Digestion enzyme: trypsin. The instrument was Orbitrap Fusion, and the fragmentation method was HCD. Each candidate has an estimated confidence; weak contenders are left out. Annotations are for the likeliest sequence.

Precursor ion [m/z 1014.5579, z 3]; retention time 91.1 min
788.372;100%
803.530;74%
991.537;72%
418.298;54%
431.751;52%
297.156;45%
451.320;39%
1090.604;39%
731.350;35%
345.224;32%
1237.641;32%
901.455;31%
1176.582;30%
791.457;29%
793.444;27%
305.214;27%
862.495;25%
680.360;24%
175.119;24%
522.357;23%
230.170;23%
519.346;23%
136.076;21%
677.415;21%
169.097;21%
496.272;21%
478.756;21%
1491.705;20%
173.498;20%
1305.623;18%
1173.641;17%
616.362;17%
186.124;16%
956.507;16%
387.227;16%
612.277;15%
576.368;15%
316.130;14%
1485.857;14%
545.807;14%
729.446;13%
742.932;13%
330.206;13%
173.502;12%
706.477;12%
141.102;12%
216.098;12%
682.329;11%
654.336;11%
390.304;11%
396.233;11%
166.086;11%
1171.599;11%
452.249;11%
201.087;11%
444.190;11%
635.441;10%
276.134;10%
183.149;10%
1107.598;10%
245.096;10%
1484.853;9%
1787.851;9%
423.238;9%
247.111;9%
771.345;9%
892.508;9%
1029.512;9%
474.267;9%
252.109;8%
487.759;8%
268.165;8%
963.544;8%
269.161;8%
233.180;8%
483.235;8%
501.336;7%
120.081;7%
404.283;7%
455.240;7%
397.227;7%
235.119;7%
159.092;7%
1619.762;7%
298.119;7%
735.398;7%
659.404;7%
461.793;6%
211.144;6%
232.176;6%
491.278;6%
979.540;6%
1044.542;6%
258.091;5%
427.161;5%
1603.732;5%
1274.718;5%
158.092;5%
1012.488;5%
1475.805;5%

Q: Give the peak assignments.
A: 136.076 is immonium Y; 268.165 is int(PIG); 305.214 is intact tag; 451.320 is y1; 452.249 is b1; 501.336 is b2-CH4SO; 522.357 is y2; 616.362 is b3-CH4SO; 635.441 is y3; 680.360 is b3; 682.329 is int(PIGYNH); 706.477 is y4; 729.446 is b4-CH4SO; 742.932 is y11++; 793.444 is b4; 803.530 is y5; 892.508 is b5-CH4SO; 956.507 is b5; 979.540 is b6-CH4SO; 1107.598 is b7-CH4SO; 1171.599 is b7; 1274.718 is y9; 1484.853 is y11; 1485.857 is y11 isotope

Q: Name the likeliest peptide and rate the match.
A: (+304.21)-M(+15.99)LDLYSQISSVPIGYNHPALAK(+304.21)
Certainty: near certain, 99%

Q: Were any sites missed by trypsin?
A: None present.

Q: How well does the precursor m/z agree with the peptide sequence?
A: A theoretical m/z of 1014.5590 puts the error at -1.1 ppm.

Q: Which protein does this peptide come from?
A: 4-aminobutyrate aminotransferase, mitochondrial (Abat, P50554), residues 93 to 114.

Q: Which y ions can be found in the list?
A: y1, y2, y3, y4, y5, y9 and y11.